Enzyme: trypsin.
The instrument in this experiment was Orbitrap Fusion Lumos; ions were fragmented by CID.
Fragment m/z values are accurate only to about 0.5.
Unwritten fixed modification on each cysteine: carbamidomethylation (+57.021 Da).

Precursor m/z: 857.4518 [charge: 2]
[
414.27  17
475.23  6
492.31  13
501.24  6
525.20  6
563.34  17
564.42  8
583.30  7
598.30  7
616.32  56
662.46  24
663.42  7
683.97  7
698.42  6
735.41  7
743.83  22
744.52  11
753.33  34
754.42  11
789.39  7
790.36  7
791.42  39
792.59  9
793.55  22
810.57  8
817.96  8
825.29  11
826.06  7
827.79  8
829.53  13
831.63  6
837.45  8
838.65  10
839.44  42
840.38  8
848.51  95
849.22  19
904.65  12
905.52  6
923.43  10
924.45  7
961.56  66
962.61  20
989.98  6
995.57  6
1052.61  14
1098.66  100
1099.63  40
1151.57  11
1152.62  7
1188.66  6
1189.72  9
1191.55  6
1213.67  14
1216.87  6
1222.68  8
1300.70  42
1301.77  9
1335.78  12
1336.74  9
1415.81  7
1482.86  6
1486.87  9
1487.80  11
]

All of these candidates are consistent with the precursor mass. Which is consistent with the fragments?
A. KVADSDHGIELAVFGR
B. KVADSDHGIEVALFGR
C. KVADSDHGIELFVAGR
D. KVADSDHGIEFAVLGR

Answer: B (KVADSDHGIEVALFGR).

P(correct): 0.99
Fragment matches:
414.27	b4
475.23	y4-NH3
492.31	y4
501.24	b5
563.34	y5
564.42	y5 iso1
598.30	b6-H2O
616.32	b6
662.46	y6
663.42	y6 iso1
735.41	b7-H2O
743.83	y14^2+
753.33	b7
754.42	b7 iso1
791.42	y7
792.59	y7 iso1
793.55	y15^2+
810.57	b8
848.51	p-H2O^2+
904.65	y8
923.43	b9
924.45	b9 iso1
961.56	y9
962.61	y9 iso1
1052.61	b10
1098.66	y10
1099.63	y10 iso1
1151.57	b11
1152.62	b11 iso1
1213.67	y11
1222.68	b12
1300.70	y12
1301.77	y12 iso1
1335.78	b13
1336.74	b13 iso1
1415.81	y13
1482.86	b14
1486.87	y14